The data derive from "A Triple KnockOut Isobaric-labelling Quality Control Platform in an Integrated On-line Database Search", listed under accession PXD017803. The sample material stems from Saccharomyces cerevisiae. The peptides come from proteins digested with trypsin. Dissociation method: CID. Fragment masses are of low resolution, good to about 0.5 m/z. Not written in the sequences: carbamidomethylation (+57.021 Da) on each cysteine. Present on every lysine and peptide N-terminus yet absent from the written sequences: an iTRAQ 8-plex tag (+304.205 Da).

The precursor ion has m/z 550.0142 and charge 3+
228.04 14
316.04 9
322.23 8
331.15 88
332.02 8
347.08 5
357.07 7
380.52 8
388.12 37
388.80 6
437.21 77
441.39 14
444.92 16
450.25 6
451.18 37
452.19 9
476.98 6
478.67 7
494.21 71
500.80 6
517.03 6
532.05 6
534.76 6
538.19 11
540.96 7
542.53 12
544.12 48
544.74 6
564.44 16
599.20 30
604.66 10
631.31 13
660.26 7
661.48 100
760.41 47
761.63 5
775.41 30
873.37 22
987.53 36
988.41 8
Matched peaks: 661.48 [y3+], 331.15 [y3++], 437.21 [b5++], 494.21 [b6++], 544.12 [precursor-H2O+++], 760.41 [b4+], 451.18 [y1+], 388.12 [y4++], 987.53 [b6+], 599.20 [b8++], 775.41 [y4+], 873.37 [b5+], 564.44 [y2+], 444.92 [y5++], 631.31 [b3+], 542.53 [b7++], 452.19 [y1+ isotope], 988.41 [b6+ isotope], 380.52 [b4++]
Candidate peptides: {"NLVEINPLK": 0.99}
Mods: only the fixed ones | Theoretical neutral mass: 1647.0181 Da | Bond coverage: 6 of 8 | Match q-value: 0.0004 | Organism: Saccharomyces cerevisiae